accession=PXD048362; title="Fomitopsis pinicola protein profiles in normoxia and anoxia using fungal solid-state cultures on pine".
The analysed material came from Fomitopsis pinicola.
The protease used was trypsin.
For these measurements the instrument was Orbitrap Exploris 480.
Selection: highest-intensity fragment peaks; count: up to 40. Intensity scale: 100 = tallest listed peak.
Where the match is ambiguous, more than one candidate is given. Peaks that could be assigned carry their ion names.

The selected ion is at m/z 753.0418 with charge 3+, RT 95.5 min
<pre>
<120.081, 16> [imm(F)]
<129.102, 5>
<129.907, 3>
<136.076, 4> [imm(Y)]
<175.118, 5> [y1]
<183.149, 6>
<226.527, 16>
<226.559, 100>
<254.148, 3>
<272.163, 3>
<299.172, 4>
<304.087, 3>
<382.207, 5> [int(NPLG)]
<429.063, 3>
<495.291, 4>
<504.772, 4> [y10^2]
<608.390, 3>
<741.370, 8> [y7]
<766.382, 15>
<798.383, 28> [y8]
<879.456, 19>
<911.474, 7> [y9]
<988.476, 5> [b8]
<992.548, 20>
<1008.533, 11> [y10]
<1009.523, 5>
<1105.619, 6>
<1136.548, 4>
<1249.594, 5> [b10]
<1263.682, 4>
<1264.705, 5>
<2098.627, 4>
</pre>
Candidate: KYGISFYEFNPLGGGFFTGR (prob. 0.90)
PTMs: none; Monoisotopic mass: 2256.1004 Da; Matched intensity: 29%; Neutral mass: 2256.104 Da